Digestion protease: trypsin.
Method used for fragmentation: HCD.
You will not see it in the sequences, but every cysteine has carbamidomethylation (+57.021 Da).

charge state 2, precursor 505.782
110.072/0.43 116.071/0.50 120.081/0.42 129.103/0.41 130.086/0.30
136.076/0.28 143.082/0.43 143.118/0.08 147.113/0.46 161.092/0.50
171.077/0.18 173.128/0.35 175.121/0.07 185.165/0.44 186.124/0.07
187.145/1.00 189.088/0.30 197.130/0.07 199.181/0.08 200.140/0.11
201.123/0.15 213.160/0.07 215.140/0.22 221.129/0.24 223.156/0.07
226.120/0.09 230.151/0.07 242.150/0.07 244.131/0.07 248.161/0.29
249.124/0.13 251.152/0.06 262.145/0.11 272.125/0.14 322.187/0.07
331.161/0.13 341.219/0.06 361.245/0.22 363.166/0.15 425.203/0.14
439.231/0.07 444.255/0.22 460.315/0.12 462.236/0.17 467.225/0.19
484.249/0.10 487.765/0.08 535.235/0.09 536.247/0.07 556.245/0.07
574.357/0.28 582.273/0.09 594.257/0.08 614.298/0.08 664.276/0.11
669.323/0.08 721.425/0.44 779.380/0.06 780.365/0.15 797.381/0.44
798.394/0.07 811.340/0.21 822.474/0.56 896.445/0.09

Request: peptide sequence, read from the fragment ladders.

The precursor has m/z 505.782 and charge 2+, which gives a neutral mass of 1009.549 Da.

Reading from the C-terminal end, the y series starts at water plus a proton (19.018):
y1 147.113: +128.095 = K
y2 248.161: +101.048 = T
y3 361.245: +113.084 = L/I
y4 460.315: +99.070 = V
y5 574.357: +114.042 = N
y6 721.425: +147.068 = F
y7 822.474: +101.049 = T
What is left from the last y ion to MH+: 188.08 = a gap (could be S + T, in either order)

So far the sequence reads {188.08}TFNVLTK, with masses in place of the unread parts. L = Leu or Ile.

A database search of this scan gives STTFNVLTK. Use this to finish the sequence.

- ST: calculated 188.080, observed 188.08
Whole peptide: calculated 1009.544 Da, measured 1009.549.

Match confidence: confident, 99%
Labelled peaks:
120.081: F immonium
129.103: y1-H2O
130.086: y1-NH3
147.113: y1
161.092: a2
171.077: b2-H2O
189.088: b2
230.151: y2-H2O
248.161: y2
272.125: b3-H2O
361.245: y3
363.166: TFN internal
460.315: y4
462.236: TFNV internal
574.357: y5
721.425: y6
822.474: y7